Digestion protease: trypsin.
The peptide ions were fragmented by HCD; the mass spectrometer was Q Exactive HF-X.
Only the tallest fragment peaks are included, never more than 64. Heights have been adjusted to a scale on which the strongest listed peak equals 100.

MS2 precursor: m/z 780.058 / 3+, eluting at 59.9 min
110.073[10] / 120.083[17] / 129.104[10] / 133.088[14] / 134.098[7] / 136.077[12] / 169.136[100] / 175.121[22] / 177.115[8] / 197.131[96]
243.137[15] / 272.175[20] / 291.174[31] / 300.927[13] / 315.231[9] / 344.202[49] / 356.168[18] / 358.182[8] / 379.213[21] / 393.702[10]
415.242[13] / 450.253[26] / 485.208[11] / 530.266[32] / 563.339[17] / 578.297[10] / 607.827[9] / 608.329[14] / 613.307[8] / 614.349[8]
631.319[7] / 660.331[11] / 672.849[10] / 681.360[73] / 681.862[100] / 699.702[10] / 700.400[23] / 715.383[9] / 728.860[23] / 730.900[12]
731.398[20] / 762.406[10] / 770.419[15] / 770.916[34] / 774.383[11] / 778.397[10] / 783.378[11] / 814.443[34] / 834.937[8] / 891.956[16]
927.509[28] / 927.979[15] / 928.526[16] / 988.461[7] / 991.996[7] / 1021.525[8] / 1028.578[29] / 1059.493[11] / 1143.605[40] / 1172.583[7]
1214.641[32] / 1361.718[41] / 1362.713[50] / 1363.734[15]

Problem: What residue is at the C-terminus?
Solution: Arginine, written R.

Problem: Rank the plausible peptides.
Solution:
1) [-17.0265]-QMLEANLVHFIASDAHNTTSR - 0.99

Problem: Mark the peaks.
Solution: 175.121 (y1 +R), 578.297 (y5), 358.182 (y6(2+) +H), 393.702 (y7(2+) +A), 988.461 (y9 +SD), 1059.493 (y10 +A), 1172.583 (y11 +I), 660.331 (y12(2+) +F), 728.860 (y13(2+) +H), 778.397 (y14(2+) +V), 834.937 (y15(2+) +L), 891.956 (y16(2+) +N), 991.996 (y18(2+) +EA), 356.168 (b3 +[-17.0265]-QML), 485.208 (b4 +E), 783.378 (b7 +ANL), 774.383 (precursor-NH3(3+)), 110.073 (immonium H), 120.083 (immonium F)

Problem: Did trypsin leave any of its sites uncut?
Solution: None were missed.

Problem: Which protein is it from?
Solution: Tyrosine-protein phosphatase (RAK27_08220, A0AAW9JYR6, Carnobacterium maltaromaticum), residues 182 to 202.

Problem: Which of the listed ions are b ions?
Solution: b3, b4 and b7.